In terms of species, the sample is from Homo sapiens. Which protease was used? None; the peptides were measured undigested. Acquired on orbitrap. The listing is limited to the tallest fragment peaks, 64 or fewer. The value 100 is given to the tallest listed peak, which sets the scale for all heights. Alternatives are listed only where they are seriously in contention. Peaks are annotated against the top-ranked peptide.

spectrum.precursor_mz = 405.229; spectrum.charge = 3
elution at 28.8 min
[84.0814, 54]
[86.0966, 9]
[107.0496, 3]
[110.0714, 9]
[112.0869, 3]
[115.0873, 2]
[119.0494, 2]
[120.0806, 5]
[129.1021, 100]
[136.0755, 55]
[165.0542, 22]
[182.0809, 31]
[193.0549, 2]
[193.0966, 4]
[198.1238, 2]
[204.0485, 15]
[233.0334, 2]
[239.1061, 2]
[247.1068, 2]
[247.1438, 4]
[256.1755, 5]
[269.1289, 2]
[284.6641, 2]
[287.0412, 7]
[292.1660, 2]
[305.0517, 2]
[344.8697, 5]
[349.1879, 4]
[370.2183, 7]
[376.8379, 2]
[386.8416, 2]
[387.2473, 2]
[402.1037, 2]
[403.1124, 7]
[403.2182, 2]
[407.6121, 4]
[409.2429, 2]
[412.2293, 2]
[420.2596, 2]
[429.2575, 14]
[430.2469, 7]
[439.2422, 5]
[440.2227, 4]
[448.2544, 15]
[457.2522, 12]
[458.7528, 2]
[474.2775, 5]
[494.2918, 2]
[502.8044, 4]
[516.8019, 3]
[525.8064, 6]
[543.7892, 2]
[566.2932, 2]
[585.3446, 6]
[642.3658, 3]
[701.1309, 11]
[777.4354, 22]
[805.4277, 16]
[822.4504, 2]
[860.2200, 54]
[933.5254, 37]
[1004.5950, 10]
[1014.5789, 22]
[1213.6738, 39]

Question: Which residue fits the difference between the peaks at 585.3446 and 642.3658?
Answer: Peak-to-peak difference 57.0212; matches glycine (G), residue mass 57.0215.

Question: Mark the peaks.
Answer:
- 182.0809: y1 +Y
- 409.2429: y3 +KV
- 256.1755: b2 +RV
- 370.2183: b3 +N
- 457.2522: b4 +S
- 585.3446: b5 +K
- 642.3658: b6 +G
- 805.4277: b7 +Y
- 403.2182: b7²⁺
- 933.5254: b8 +K
- 516.8019: b9²⁺ +V
- 120.0806: b2-NH3²⁺
- 439.2422: b4-H2O
- 440.2227: b4-NH3
- 284.6641: b5-NH3²⁺
- 458.7528: b8-NH3²⁺
- 1014.5789: b9-H2O
- 429.2575: a4
- 777.4354: a7
- 349.1879: internal KGY
- 448.2544: internal GYKV
- 84.0814: immonium K-NH3
- 112.0869: immonium R-NH3
- 136.0755: immonium Y

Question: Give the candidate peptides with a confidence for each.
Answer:
#1 RVNSKGYKVY (99%)

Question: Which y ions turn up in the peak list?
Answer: y1 and y3.

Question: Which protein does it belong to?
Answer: E3 ubiquitin-protein ligase BRE1A (RNF20, Q5VTR2), residues 298 to 307.

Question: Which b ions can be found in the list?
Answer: b2, b3, b4, b5, b6, b7, b8 and b9.

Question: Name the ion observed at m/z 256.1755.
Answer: mz=256.1755; ion=b2; description=the first 2 residues (RV), charge 1+